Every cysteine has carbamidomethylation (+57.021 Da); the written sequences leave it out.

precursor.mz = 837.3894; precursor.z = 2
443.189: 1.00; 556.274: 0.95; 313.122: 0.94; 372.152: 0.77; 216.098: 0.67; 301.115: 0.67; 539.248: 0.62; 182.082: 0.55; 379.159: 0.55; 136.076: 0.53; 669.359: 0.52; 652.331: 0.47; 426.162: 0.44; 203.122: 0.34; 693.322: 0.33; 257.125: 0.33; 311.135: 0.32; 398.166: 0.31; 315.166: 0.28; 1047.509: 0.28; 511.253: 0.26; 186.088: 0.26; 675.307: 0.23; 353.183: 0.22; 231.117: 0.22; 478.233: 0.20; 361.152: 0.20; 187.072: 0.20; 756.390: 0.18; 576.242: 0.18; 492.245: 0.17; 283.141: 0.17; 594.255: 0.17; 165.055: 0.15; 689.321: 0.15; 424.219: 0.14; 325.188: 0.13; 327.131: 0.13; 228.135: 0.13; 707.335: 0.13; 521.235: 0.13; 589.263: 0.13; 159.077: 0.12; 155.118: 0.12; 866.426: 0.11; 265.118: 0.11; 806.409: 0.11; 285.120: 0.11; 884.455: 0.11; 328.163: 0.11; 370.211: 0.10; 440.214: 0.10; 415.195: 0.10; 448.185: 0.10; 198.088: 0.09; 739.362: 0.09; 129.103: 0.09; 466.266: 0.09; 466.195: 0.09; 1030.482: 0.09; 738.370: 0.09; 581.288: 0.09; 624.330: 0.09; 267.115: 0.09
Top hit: DANAALLSQYSQVMY (99%)
Molecular formula: C73H112N18O25S
Monoisotopic mass: 1672.7767 Da
Error: -7.4 ppm
Share of listed intensity explained: 73%
Bonds covered: 11 of 14
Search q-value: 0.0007
Observed mass: 1672.764 Da
Specificity: one end was not made by the enzyme
Stretches of unproven order: D1-A2, S11-V13
Identified fragments: Y immonium (136.076); a_2 (159.077); y_1 (182.082); internal AN (186.088); b_2 (187.072); internal SQ-H2O (198.088); internal VM-CO (203.122); internal SQ (216.098); internal QV (228.135); internal VM (231.117); internal ANA (257.125); b_3 (301.115); y_2 (313.122); internal SQV (315.166); internal ANAA (328.163); internal SQY-H2O (361.152); internal NAAL (370.211); b_4 (372.152); internal SQY (379.159); a_5 (415.195); b_5-NH3 (426.162); b_5 (443.189); internal SQYS (466.195); internal YSQV (478.233); internal LSQY (492.245); b_6-NH3 (539.248); b_6 (556.274); b_7-NH3 (652.331); b_7 (669.359); b_8-NH3 (739.362); b_8 (756.390); b_9 (884.455); b_10-NH3 (1030.482); b_10 (1047.509)

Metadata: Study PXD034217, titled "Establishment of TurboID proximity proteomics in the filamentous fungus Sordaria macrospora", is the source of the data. The sample analysed here came from Sordaria macrospora. Digested with trypsin. Instrument for these spectra: Q Exactive HF. The software merged each recognised isotope cluster into one peak at charge 1.